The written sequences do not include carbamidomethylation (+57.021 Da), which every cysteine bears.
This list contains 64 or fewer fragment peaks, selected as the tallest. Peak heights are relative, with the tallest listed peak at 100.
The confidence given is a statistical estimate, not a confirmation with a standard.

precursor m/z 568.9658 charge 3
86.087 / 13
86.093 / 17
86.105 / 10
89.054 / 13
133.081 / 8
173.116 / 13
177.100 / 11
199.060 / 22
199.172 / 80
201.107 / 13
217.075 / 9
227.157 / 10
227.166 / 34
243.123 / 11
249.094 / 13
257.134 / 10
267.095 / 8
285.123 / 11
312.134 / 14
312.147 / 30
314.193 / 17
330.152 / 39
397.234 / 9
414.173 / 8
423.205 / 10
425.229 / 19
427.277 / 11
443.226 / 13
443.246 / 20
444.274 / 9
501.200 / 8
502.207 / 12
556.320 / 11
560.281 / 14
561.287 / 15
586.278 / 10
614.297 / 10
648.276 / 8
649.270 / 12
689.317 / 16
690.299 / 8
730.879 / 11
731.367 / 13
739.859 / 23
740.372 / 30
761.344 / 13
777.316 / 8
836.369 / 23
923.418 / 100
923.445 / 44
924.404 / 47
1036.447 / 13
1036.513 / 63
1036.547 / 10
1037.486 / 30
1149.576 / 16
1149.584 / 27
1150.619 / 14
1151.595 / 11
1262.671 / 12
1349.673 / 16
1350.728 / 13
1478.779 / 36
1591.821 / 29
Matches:
* LLESLLISFEHFEK: high
Modifications: none; Elemental formula: C81H125N17O23; Calculated monoisotopic mass: 1703.9134 Da; Backbone bonds with an ion: 7 of 13; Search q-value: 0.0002
Fragment matches:
86.087 / 13 [none]
86.093 / 17 [L/I immonium]
86.105 / 10 [none]
89.054 / 13 [none]
133.081 / 8 [none]
173.116 / 13 [none]
177.100 / 11 [none]
199.060 / 22 [none]
199.172 / 80 [none]
201.107 / 13 [none]
217.075 / 9 [none]
227.157 / 10 [none]
227.166 / 34 [none]
243.123 / 11 [none]
249.094 / 13 [none]
257.134 / 10 [none]
267.095 / 8 [none]
285.123 / 11 [none]
312.134 / 14 [none]
312.147 / 30 [none]
314.193 / 17 [none]
330.152 / 39 [none]
397.234 / 9 [none]
414.173 / 8 [int. FEH]
423.205 / 10 [none]
425.229 / 19 [b4-18]
427.277 / 11 [none]
443.226 / 13 [none]
443.246 / 20 [b4]
444.274 / 9 [none]
501.200 / 8 [none]
502.207 / 12 [none]
556.320 / 11 [b5]
560.281 / 14 [y4]
561.287 / 15 [none]
586.278 / 10 [none]
614.297 / 10 [none]
648.276 / 8 [none]
649.270 / 12 [none]
689.317 / 16 [y5]
690.299 / 8 [none]
730.879 / 11 [y12-18(2+)]
731.367 / 13 [y12-17(2+)]
739.859 / 23 [none]
740.372 / 30 [none]
761.344 / 13 [none]
777.316 / 8 [none]
836.369 / 23 [none]
923.418 / 100 [y7]
923.445 / 44 [none]
924.404 / 47 [none]
1036.447 / 13 [none]
1036.513 / 63 [y8]
1036.547 / 10 [none]
1037.486 / 30 [none]
1149.576 / 16 [none]
1149.584 / 27 [y9]
1150.619 / 14 [none]
1151.595 / 11 [none]
1262.671 / 12 [y10]
1349.673 / 16 [none]
1350.728 / 13 [none]
1478.779 / 36 [none]
1591.821 / 29 [y13]

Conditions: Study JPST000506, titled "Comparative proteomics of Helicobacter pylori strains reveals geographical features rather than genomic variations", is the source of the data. Conditions of this sample: organism: Helicobacter pylori. The peptides result from digestion with trypsin.